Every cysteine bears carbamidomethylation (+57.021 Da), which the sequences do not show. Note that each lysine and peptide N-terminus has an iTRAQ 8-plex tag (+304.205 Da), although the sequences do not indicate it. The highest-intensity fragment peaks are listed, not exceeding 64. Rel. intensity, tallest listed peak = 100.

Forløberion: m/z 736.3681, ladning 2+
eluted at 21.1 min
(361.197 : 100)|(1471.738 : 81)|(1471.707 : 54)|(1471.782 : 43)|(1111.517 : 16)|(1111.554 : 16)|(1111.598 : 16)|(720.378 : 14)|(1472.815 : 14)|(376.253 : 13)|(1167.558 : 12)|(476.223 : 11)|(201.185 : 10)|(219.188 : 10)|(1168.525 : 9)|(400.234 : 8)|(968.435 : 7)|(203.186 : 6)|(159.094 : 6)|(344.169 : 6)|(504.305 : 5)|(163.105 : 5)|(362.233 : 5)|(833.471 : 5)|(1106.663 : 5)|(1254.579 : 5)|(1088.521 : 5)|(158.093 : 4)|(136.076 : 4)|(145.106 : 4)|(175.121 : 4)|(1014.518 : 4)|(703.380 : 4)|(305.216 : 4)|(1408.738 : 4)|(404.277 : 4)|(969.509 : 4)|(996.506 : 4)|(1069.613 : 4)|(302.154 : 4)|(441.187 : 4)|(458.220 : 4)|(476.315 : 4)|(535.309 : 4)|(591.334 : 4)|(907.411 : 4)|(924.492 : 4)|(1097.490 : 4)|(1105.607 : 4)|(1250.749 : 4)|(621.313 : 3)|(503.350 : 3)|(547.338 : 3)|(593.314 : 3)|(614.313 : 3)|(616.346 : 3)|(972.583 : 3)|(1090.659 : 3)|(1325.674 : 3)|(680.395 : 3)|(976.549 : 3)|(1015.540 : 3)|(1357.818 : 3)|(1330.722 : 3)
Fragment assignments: 175.121 (y1), 361.197 (y2), 476.223 (y3), 968.435 (y7), 376.253 (b1), 504.305 (b2), 591.334 (b3), 720.378 (b4), 833.471 (b5), 1111.554 (b7), 158.093 (y1-17), 344.169 (y2-17), 476.315 (a2), 1471.738 (precursor), 458.220 (int(QSEL)), 136.076 (imm. Y), 159.094 (imm. W)
Proposed peptide: AQSELYN(deam)WR (0.99)
Mods: deamidation on N7; From protein: Phosphoserine aminotransferase (Ahy_Scaffold1g107191, A0A444WUY4); Protein positions: 84-92; Organism: Arachis hypogaea; Precursor neutral mass: 1470.722 Da; Residues whose order the peaks leave open: none

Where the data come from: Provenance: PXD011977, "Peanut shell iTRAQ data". The biological source of the sample is Arachis hypogaea. Sample conditions: run type: fraction series; material: shell; extract: high-pH reversed-phase peptide fraction; itraq channels: mixed treatment conditions. The peptides come from proteins digested with trypsin. Instrument for these spectra: TripleTOF 5600.